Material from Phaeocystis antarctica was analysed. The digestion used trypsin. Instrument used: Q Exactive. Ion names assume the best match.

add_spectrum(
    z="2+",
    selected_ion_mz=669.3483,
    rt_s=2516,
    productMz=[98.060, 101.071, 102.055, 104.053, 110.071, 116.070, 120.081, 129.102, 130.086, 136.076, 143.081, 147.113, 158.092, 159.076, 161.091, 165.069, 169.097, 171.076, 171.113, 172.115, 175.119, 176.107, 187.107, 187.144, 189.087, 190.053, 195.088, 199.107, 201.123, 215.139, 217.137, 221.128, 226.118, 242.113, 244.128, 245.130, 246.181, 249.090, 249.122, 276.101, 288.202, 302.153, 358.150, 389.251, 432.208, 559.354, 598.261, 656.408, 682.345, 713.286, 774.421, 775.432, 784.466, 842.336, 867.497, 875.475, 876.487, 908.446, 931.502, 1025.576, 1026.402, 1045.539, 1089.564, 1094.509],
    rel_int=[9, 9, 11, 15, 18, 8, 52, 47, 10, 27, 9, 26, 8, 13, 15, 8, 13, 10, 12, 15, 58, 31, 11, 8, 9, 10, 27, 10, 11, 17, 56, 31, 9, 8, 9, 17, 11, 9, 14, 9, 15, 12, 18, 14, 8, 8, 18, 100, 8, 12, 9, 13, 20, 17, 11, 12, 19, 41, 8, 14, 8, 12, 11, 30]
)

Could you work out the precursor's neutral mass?
The calculation (m/z − 1.00728) × 2 returns 1336.682 Da.

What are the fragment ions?
656.408  y6
175.119  y1
120.081  immonium F
221.128  a2
784.466  y7
288.202  y2
104.053  immonium M
389.251  y3
249.122  b2
1025.576  y10-CH4SO
867.497  y8-CH4SO
1089.564  y10
101.071  immonium Q
158.092  y1-NH3
931.502  y8
559.354  y5

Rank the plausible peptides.
FTGTM[+15.9949]QPGITLR [high]

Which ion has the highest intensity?
The peak at m/z 656.408 is assigned to y6, which represents the last 6 residues (PGITLR), charge 1+.